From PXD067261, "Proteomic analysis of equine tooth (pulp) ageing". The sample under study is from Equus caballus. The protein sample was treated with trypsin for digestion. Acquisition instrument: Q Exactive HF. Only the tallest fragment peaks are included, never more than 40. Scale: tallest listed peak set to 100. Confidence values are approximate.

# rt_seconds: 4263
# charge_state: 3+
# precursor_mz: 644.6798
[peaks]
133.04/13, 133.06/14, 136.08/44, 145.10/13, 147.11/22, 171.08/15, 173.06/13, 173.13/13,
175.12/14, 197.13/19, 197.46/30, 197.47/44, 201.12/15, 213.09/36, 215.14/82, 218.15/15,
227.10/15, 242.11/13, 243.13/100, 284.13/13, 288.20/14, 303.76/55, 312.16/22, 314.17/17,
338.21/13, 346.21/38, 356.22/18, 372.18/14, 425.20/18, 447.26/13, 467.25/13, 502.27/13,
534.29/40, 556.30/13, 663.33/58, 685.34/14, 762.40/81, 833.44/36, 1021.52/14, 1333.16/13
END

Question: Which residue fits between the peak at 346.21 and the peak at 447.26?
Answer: Taking the difference yields 101.05, in agreement with threonine (T), residue mass 101.05.

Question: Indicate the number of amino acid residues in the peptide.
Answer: It contains 19 residues.

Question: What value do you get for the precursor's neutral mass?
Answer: 1931.018 Da = 3 × (m/z − 1.00728).

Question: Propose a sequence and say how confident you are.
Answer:
1) ELLELEALSTAVESTGAAK | near certain, 99%

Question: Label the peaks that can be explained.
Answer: y3++ at 145.10 | y1 at 147.11 | y2-NH3 at 201.12 | a2 at 215.14 | y2 at 218.15 | b2 at 243.13 | int. LEA at 314.17 | b3-H2O at 338.21 | y4 at 346.21 | b3 at 356.22 | int. ELE at 372.18 | y5 at 447.26 | b4-H2O at 467.25 | y6 at 534.29 | y7 at 663.33 | y8 at 762.40 | y9 at 833.44 | y11 at 1021.52

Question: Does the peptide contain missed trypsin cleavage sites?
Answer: There are none.